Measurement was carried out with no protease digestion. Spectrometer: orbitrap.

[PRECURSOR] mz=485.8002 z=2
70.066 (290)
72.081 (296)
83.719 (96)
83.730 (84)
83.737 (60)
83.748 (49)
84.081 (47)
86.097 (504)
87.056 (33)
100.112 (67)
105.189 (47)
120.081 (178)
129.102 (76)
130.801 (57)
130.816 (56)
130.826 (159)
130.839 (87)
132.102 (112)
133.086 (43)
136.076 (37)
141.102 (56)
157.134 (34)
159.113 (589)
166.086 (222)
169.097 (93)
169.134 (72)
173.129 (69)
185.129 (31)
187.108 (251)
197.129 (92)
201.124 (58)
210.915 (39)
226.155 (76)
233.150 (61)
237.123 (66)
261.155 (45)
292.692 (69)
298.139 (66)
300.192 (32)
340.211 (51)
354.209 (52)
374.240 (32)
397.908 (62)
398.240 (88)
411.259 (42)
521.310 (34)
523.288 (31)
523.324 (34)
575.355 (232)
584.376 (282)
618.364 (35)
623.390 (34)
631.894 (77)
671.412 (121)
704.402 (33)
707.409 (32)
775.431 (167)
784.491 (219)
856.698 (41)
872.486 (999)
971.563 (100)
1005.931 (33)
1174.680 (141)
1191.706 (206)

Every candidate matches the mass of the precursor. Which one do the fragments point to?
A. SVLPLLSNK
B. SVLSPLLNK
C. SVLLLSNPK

Choose B, SVLSPLLNK.

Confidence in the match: firm
Ions assigned: 261.16 y2, 374.24 y3, 584.38 y5, 292.69 y5++, 671.41 y6, 784.49 y7, 187.11 b2, 300.19 b3, 129.10 y1-H2O, 169.10 b2-H2O, 159.11 a2, 411.26 internal LSPL, 70.07 imm. P, 72.08 imm. V, 84.08 imm. K-NH3, 86.10 imm. L/I, 87.06 imm. N